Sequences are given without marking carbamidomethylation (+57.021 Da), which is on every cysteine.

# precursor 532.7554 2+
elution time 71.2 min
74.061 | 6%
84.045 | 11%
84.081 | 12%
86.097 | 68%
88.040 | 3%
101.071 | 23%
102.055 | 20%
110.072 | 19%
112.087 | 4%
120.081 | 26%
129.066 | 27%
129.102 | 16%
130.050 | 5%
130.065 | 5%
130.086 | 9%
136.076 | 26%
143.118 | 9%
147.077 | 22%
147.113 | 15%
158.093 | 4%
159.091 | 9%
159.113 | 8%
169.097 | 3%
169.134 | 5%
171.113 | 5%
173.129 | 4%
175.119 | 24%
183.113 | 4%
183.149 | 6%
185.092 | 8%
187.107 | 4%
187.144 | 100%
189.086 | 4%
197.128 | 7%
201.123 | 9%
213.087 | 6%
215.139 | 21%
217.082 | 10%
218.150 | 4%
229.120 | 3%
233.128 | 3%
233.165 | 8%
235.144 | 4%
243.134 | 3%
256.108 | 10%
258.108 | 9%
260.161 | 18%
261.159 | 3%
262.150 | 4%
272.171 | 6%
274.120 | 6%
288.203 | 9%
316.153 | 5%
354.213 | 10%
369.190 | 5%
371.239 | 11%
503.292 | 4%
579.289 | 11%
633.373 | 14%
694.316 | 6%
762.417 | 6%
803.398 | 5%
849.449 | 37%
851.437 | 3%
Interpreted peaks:
mz,ion
175.119,y1+ +R
262.150,y2+ +S
579.289,y5+ +GP[Oxidation]F
694.316,y6+ +D
129.066,b2+ +GA
258.108,b3+ +E
158.093,y1-NH3+
101.071,a2+
84.045,Imm-E-H2O
86.097,Imm-L/I
88.040,Imm-D
102.055,Imm-E
112.087,Imm-R-NH3
120.081,Imm-F
Peptide candidates: {"GAELDGP[Oxidation]FSR": 0.70}
Neutral mass: 1063.496 Da

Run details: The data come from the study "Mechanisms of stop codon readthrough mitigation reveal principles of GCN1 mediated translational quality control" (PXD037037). The study's record names Caenorhabditis elegans and Homo sapiens. Proteolysis was carried out with trypsin. Fragmentation by HCD; spectra measured on Q Exactive HF.